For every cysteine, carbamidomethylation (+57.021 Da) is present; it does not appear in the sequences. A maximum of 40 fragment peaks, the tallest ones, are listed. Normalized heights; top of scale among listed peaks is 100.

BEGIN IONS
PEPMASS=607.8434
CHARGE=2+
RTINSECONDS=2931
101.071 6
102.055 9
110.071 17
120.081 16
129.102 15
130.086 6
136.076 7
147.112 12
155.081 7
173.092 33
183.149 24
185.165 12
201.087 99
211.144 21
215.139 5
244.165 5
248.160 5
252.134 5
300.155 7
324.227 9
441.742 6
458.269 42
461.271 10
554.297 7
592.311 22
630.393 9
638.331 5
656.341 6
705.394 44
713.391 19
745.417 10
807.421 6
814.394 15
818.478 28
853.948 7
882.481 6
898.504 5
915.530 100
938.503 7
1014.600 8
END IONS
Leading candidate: AEVPLIMNSIK (99%)
Mods: none; Precursor mass error: -1.5 ppm; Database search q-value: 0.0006; Organism: Homo sapiens; Measured neutral mass: 1213.672 Da; Residues whose order the peaks leave open: A1-E2, N8-I10
Ions assigned:
102.055,imm(E)
129.102,y1-H2O
130.086,y1-NH3
147.112,y1
173.092,a2
183.149,internal PL-CO
201.087,b2
211.144,internal PL
300.155,b3
324.227,internal PLI
458.269,y8(2+)
461.271,y4
592.311,y5
656.341,internal PLIMNS
705.394,y6
818.478,y7
898.504,y8-NH3
915.530,y8
1014.600,y9

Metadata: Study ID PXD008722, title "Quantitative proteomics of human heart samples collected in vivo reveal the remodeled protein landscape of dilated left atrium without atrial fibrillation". Organism of origin: Homo sapiens. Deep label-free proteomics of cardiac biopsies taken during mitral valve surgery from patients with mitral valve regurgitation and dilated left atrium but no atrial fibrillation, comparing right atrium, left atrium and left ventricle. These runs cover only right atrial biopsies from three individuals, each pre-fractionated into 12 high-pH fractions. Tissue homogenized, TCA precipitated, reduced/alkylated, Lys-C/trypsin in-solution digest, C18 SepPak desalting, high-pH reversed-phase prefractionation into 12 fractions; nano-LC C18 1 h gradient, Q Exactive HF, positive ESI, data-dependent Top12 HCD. The protease used was trypsin. Fragmentation mode: HCD.